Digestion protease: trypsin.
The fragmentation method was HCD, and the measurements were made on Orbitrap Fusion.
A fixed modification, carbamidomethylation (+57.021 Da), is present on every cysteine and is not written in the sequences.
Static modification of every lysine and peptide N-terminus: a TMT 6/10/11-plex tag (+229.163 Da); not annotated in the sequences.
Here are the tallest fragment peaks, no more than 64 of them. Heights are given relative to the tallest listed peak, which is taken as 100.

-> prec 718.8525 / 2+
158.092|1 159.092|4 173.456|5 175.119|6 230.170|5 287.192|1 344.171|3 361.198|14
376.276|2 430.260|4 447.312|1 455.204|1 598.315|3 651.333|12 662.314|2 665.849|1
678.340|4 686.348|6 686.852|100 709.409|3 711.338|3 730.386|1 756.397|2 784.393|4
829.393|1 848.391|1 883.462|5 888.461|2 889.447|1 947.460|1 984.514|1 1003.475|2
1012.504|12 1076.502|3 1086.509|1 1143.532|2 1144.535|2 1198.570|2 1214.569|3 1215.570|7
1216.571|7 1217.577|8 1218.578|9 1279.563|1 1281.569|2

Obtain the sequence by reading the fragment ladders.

The 2+ precursor ion, m/z 718.8525, has neutral mass 1435.690 Da.

y series, read from the C-terminus, beginning at water plus a proton (19.018):
y1 175.119: +156.101 = R
y2 361.198: +186.079 = W
y? 1003.475: +642.277 = an unread stretch
Gap between the last y ion and the whole peptide (MH+): 433.22 = tentatively G + M(+15.99), after taking off the terminal +229.16, order unknown

For the b series, read from the N-terminus and start from a proton (1.007):
b1 287.192: +286.185 = G with the terminal +229.16
b? 662.314: +375.122 = an unread stretch
b? 848.391: +186.077 = W
b? 947.460: +99.069 = V
b? 1076.502: +129.042 = E
From the final b ion to the whole peptide (MH+ minus water): 342.19 = tentatively R + W, order unknown

Across the two ladders, b 287.192 to the complement of y 1003.475: 147.04 = M(+15.99)
Across the two ladders, b 662.314 to the complement of y 1003.475: 228.08 = tentatively M + P, or N + N, order unknown

Together the steps give GM[Oxidation][228.08 Da]WVEWR, with each open stretch written as its mass.

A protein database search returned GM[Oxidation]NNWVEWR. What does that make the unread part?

228.08 Da is NN, whose residues add up to 228.086.
Calculated mass 1435.687 Da; observed 1435.690 Da.

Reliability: 0.99
Annotated peaks:
| m/z | ion |
|---|---|
| 158.092 | y1-NH3 |
| 159.092 | immonium W |
| 175.119 | y1 |
| 230.170 | whole tag |
| 287.192 | b1 |
| 344.171 | y2-NH3 |
| 361.198 | y2 |
| 598.315 | b4-CH4SO |
| 662.314 | b4 |
| 686.852 | prec-CH4SO++ |
| 784.393 | b5-CH4SO |
| 848.391 | b5 |
| 883.462 | b6-CH4SO |
| 947.460 | b6 |
| 1003.475 | y7 |
| 1012.504 | b7-CH4SO |
| 1076.502 | b7 |
| 1086.509 | y8-CH4SO |